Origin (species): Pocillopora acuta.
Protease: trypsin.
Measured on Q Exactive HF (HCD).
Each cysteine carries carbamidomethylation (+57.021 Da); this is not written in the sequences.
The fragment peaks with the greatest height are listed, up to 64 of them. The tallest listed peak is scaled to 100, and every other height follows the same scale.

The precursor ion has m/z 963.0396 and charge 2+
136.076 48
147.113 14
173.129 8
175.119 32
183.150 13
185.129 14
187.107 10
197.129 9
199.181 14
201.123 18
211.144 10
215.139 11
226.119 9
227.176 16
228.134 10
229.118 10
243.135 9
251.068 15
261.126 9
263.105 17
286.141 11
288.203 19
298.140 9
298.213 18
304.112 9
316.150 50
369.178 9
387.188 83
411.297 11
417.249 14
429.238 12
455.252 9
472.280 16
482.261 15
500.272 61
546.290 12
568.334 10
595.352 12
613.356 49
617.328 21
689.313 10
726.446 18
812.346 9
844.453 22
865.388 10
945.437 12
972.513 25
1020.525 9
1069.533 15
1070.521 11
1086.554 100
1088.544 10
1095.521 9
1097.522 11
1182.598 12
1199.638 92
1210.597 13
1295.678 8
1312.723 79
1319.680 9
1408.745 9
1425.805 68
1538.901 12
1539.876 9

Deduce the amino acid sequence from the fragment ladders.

Since the precursor at m/z 963.0396 has charge 2+, its neutral mass is 1924.065 Da.

Start at 19.018 (water plus a proton) and follow the y series from the C-terminus:
y1 175.119: +156.101 = R
y2 288.203: +113.084 = L/I
y3 417.249: +129.046 = E
y4 546.290: +129.041 = E
y5 617.328: +71.038 = A
y7 844.453: +227.125 = maybe A + R, or L/I + N, or Q + V; order not shown
y8 972.513: +128.060 = Q
y9 1086.554: +114.041 = N
y10 1199.638: +113.084 = L/I
y11 1312.723: +113.085 = L/I
y12 1425.805: +113.082 = L/I
y13 1538.901: +113.096 = L/I
Last y -> MH+ (whole peptide): 386.17 = a stretch of undetermined residues

The b ladder begins at 1.007 (a proton) and is read from the N-terminus:
b 316.150: +315.143 = a stretch of undetermined residues
b 387.188: +71.038 = A
b 500.272: +113.084 = L/I
b 613.356: +113.084 = L/I
b 726.446: +113.090 = L/I

From these steps alone: [315.143 Da]ALLLLNQ[227.125 Da]AEELR. L stands for leucine or isoleucine, which have the same mass.

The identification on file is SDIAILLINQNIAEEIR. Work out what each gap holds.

Gap 315.143 -> SDI (315.143)
Gap 227.125 -> NI (227.127)
Whole peptide: calculated 1924.063 Da, measured 1924.065.

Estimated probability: 0.98
Peaks accounted for: 175.119 [y1] | 288.203 [y2] | 417.249 [y3] | 546.290 [y4] | 617.328 [y5] | 844.453 [y7] | 972.513 [y8] | 1086.554 [y9] | 1199.638 [y10] | 1312.723 [y11] | 1425.805 [y12] | 1538.901 [y13] | 316.150 [b3] | 387.188 [b4] | 500.272 [b5] | 613.356 [b6] | 726.446 [b7] | 1069.533 [y9-NH3] | 298.140 [b3-H2O] | 369.178 [b4-H2O] | 482.261 [b5-H2O] | 472.280 [a5] | 185.129 [internal-IA] | 199.181 [internal-IL-CO] | 201.123 [internal-DI-CO] | 215.139 [internal-EI-CO] | 227.176 [internal-IL] | 228.134 [internal-IN] | 229.118 [internal-DI] | 243.135 [internal-EI] | 298.213 [internal-IAI] | 411.297 [internal-IAIL]